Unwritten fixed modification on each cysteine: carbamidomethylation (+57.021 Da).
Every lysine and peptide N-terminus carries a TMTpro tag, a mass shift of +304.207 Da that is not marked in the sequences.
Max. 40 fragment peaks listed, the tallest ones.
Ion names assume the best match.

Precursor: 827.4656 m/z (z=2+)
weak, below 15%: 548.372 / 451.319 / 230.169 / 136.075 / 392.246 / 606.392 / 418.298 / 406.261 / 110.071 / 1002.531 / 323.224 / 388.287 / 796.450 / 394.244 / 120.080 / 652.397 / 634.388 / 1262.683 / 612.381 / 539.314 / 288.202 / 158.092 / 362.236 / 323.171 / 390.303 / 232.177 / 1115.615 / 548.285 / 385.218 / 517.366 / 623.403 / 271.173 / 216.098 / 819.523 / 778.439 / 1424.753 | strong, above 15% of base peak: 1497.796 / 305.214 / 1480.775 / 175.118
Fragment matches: 175.118 -> y(1); 288.202 -> y(2); 1002.531 -> y(9); 1115.615 -> y(10); 1262.683 -> y(11); 392.246 -> b(1); 539.314 -> b(2); 652.397 -> b(3); 796.450 -> b(5); 158.092 -> y(1)-NH3; 271.173 -> y(2)-NH3; 385.218 -> y(3)-NH3; 634.388 -> b(3)-H2O; 778.439 -> b(5)-H2O; 120.080 -> imm. F; 305.214 -> whole tag
Matches:
- SFLGSISQQNIR [0.99]
Modified residues: only the fixed ones | Elemental formula: C66[13C]7H121N19[15N]2O22 | Explained intensity: 29% | Bond coverage: 6 of 11 | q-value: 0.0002 | Protein: PIH1 domain-containing protein 1 (Pih1d1, Q9CQJ2) | Residues: 169-180 | Neutral mass: 1652.917 Da

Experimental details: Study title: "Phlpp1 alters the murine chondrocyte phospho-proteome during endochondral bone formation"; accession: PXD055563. Sample from Mus musculus. The sample: material: chondrocytes; extract: total protein (unenriched); fraction: 03. The protease here was trypsin. The instrument was Orbitrap Fusion Lumos.